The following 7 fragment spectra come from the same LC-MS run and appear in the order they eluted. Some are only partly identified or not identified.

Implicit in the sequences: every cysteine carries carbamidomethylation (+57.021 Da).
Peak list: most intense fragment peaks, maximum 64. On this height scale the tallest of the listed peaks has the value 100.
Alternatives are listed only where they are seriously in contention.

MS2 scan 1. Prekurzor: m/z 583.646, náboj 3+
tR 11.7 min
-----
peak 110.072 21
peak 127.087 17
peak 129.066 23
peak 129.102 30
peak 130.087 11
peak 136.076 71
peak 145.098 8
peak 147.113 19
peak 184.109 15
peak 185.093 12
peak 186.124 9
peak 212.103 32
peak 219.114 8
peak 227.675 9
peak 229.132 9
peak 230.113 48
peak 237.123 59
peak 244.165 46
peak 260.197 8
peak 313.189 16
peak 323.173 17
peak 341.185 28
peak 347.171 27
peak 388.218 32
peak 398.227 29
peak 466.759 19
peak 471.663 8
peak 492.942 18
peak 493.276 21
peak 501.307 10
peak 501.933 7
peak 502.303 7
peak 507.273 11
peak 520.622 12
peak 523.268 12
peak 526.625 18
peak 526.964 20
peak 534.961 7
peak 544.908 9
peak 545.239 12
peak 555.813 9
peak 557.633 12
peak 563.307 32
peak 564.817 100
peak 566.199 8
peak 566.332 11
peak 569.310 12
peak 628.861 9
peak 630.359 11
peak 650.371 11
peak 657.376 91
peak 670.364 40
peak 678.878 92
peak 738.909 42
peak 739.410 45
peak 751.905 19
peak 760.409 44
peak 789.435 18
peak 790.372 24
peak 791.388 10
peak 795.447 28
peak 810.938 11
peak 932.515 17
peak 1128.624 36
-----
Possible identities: {"GATYGK(+43.01)PVHHGVNQLK": "90%"}
Theoretical neutral mass: 1747.9118 Da
What each peak is:
- 110.07: imm. H
- 129.07: b2
- 129.10: y1-H2O
- 130.09: y1-NH3
- 136.08: imm. Y
- 147.11: y1
- 212.10: b3-H2O
- 229.13: internal GK(+43.01)
- 230.11: b3
- 260.20: y2
- 398.23: y7^2+
- 466.76: y8^2+
- 502.30: y4
- 507.27: y13^3+
- 564.82: y10^2+
- 650.37: y11^2+
- 670.36: y12-NH3^2+
- 678.88: y12^2+
- 751.91: y13-NH3^2+
- 760.41: y13^2+
- 795.45: y7
- 810.94: y14^2+
- 932.52: y8
- 1128.62: y10

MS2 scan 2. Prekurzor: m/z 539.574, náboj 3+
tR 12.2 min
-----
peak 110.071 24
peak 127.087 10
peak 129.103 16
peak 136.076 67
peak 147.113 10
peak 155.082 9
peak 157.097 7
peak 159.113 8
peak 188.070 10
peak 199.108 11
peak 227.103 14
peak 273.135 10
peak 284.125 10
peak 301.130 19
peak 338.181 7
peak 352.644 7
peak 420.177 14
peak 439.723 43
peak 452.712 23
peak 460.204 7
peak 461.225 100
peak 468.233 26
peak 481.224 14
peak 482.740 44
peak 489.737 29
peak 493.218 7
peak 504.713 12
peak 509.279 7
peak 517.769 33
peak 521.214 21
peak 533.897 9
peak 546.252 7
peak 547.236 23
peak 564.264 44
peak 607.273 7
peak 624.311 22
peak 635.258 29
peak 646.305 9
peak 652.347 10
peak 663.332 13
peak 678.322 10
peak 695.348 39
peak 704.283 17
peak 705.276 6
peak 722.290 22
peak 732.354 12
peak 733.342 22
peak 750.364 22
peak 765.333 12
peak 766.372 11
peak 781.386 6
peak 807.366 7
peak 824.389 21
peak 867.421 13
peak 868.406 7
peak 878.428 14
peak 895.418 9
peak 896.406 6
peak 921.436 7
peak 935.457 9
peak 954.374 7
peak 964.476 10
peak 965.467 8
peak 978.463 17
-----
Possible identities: {"HYGYNSYS(-18.01)VSNSEK": "40%", "HYGYNS(-18.01)YSVSNSEK": "35%"}
Positional isomers that this scan does not fully resolve.
What each peak is under the best match:
- 110.07: imm. H
- 129.10: y1-H2O
- 136.08: imm. Y
- 147.11: y1
- 273.14: a2
- 301.13: b2
- 352.64: b6-H2O^2+
- 460.20: y4-NH3
- 493.22: a4
- 521.21: b4
- 533.90: prec-NH3^3+
- 546.25: y5-H2O
- 547.24: y5-NH3
- 564.26: y5
- 635.26: b5
- 646.31: y6-NH3
- 663.33: y6
- 704.28: b6-H2O
- 722.29: b6
- 732.35: y7
- 895.42: y8
- 954.37: b8

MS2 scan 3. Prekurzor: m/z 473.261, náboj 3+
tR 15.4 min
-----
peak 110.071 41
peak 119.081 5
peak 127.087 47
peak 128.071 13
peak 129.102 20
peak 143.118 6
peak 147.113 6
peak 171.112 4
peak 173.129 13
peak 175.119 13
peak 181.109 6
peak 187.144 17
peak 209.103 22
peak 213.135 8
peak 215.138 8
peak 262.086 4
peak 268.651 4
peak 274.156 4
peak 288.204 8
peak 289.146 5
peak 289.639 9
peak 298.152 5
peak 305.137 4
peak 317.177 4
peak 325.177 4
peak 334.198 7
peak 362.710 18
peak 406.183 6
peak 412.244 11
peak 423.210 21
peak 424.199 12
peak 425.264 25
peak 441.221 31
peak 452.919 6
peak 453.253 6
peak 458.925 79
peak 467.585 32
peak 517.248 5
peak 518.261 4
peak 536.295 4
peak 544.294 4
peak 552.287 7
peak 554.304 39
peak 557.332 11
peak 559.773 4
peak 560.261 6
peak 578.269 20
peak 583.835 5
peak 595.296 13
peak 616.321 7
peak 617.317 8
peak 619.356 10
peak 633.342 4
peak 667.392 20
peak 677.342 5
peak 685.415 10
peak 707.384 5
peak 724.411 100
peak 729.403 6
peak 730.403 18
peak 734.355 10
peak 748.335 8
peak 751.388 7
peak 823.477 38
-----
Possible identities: {"HANTK(+43.01)VGLEHLR": "90%"}
Theoretical neutral mass: 1416.7586 Da
What each peak is:
- 110.07: imm. H
- 143.12: internal GL-CO
- 171.11: internal GL
- 175.12: y1
- 181.11: a2
- 209.10: b2
- 213.14: y3^2+
- 268.65: y4-H2O^2+
- 288.20: y2
- 289.15: b5-H2O^2+
- 289.64: b5-NH3^2+
- 298.15: b5^2+
- 305.14: b3-H2O
- 334.20: y5^2+
- 362.71: y6^2+
- 406.18: b4-H2O
- 412.24: y7^2+
- 424.20: b4
- 425.26: y3
- 467.59: prec-NH3^3+
- 536.30: y4-H2O
- 554.30: y4
- 578.27: b5-NH3
- 595.30: b5
- 667.39: y5
- 677.34: b6-NH3
- 707.38: y6-NH3
- 724.41: y6
- 734.36: b7-NH3
- 751.39: b7
- 823.48: y7

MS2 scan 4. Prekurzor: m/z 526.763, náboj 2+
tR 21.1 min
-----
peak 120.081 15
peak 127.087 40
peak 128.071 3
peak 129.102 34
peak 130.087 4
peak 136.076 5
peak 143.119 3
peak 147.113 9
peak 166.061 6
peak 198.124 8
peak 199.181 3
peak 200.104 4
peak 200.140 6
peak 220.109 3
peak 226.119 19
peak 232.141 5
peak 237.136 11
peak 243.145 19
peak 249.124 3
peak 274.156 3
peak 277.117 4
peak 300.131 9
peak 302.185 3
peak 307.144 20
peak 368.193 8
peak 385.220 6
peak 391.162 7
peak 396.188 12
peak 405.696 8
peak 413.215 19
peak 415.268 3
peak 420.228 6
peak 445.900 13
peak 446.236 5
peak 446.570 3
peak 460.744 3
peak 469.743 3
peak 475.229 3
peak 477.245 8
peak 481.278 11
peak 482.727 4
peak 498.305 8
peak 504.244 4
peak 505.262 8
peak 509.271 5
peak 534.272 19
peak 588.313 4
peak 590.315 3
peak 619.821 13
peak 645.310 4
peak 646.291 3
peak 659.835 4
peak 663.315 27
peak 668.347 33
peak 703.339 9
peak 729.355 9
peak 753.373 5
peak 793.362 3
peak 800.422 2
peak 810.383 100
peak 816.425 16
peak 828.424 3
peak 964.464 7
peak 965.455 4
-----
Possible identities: {"AK(+43.01)FENLCK": "85%"}
Theoretical neutral mass: 1051.5121 Da
What each peak is:
- 120.08: imm. F
- 129.10: y1-H2O
- 130.09: y1-NH3
- 147.11: y1
- 226.12: b2-NH3
- 243.15: b2
- 249.12: internal FE-CO
- 277.12: internal FE
- 307.14: y2
- 391.16: internal FEN
- 405.70: y6^2+
- 420.23: y3
- 504.24: internal FENL
- 534.27: y4
- 645.31: y5-H2O
- 646.29: y5-NH3
- 663.32: y5
- 729.36: b6-NH3
- 793.36: y6-NH3
- 810.38: y6
- 964.46: y7-NH3

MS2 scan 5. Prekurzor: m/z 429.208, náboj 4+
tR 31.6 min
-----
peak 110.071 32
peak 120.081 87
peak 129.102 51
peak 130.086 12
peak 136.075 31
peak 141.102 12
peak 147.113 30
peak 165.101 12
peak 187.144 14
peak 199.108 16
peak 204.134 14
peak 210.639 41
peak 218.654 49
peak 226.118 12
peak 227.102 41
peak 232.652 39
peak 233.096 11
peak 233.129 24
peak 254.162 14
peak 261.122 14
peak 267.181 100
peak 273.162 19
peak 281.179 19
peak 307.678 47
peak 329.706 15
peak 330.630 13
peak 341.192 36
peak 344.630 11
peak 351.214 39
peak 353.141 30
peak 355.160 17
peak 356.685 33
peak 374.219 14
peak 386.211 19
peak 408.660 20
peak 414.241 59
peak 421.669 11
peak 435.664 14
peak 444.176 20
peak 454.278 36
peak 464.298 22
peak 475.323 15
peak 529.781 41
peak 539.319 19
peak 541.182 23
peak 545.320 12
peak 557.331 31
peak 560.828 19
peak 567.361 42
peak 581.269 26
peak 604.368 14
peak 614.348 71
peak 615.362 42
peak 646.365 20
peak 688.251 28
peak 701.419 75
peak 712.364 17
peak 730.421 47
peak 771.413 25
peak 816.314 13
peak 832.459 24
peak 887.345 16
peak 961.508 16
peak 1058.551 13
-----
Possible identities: {"CQHDFQAPYLLHGK": "99%"}
Theoretical neutral mass: 1712.8093 Da
What each peak is:
- 110.07: imm. H
- 120.08: imm. F
- 129.10: y1-H2O
- 130.09: y1-NH3
- 136.08: imm. Y
- 147.11: y1
- 204.13: y2
- 341.19: y3
- 344.63: b5^2+
- 408.66: b6^2+
- 414.24: y7^2+
- 435.66: b7-NH3^2+
- 444.18: b7^2+
- 454.28: y4
- 541.18: b4
- 567.36: y5
- 688.25: b5
- 730.42: y6
- 816.31: b6
- 887.35: b7

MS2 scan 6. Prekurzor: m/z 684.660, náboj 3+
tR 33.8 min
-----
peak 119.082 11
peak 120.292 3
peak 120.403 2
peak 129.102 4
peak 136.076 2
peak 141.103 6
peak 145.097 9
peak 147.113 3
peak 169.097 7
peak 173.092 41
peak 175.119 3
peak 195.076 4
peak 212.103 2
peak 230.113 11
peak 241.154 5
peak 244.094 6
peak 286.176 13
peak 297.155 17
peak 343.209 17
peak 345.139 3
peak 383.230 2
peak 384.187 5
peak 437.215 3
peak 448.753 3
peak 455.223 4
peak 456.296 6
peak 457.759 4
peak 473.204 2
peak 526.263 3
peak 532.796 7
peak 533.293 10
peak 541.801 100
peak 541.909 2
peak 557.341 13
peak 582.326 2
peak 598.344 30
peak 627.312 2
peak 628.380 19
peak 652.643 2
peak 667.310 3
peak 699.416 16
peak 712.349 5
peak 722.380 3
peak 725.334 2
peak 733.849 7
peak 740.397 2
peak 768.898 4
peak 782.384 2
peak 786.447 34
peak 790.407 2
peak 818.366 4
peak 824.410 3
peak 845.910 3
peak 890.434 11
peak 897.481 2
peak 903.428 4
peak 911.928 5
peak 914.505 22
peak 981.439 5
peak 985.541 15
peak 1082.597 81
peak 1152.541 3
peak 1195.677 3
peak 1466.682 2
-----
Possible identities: {"TQDQISNIK(+43.01)YHEEFEK": "40%"}
What each peak is:
- 129.10: y1-H2O
- 136.08: imm. Y
- 147.11: y1
- 212.10: b2-H2O
- 230.11: b2
- 345.14: b3
- 473.20: b4
- 725.33: y11-NH3^2+
- 733.85: y11^2+
- 790.41: y12^2+
- 818.37: y6
- 845.91: y13-NH3^2+
- 903.43: y14-NH3^2+
- 911.93: y14^2+
- 981.44: y7
- 1152.54: y8
- 1466.68: y11

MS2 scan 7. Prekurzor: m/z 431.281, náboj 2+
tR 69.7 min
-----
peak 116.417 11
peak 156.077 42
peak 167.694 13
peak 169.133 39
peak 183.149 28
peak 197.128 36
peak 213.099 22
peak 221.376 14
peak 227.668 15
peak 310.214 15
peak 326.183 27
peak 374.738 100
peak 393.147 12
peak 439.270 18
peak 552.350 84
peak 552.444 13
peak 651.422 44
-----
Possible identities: {"VLPILHGL": "35%", "VPLILHGL": "10%"}
These differ by one swap of neighbours.
What each peak is under the best match:
- 310.21: b3
- 326.18: y3
- 439.27: y4
- 552.35: y5

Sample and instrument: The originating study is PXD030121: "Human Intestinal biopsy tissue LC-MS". The sample under study is from Homo sapiens. Sample details: material: colon biopsy tissue; clinical group: severe ulcerative colitis; treatment: none (no infliximab history). Digestion: trypsin. Which instrument and fragmentation? Orbitrap Exploris 480 and HCD.